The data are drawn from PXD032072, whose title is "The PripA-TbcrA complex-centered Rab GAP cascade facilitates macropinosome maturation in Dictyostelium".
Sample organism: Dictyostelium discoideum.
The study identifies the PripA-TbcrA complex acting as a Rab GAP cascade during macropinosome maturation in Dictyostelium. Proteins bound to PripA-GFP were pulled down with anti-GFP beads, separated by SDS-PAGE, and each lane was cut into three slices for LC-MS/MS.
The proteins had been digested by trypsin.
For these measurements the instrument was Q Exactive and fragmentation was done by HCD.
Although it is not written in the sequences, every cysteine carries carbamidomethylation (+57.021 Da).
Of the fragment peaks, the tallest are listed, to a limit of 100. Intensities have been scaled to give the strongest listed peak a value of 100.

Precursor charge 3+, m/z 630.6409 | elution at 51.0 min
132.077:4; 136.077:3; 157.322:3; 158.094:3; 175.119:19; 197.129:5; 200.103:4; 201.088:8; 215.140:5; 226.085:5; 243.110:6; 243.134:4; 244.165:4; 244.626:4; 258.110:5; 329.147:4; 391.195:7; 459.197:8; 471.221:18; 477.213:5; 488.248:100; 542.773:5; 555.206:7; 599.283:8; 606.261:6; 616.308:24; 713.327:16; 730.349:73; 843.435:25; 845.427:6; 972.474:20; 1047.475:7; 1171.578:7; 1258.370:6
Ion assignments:
mz,ion
175.12,y1+ +R
391.20,y3+ +SE
488.25,y4+ +P
244.63,y4++
616.31,y5+ +Q
730.35,y6+ +N
843.44,y7+ +I
972.47,y8+ +E
1171.58,y10+ +AQ
477.21,b6+
606.26,b7+ +E
1047.48,b11+
158.09,y1-NH3+
471.22,y4-NH3+
599.28,y5-NH3+
713.33,y6-NH3+
459.20,b6-H2O+
200.10,internal-AQ
201.09,internal-AE
215.14,internal-EL-CO
243.11,internal-NQ
243.13,internal-EL
258.11,internal-QE
329.15,internal-AQE
Call: GSGGFAELAQEINQPSER (99%)
Modified residues: none
Chemical formula: C79H124N24O30
Error: +4.9 ppm
Bond coverage: 10 of 17
Species: Dictyostelium discoideum
Residues whose order the peaks leave open: G1-A6, A9-Q10, S16-E17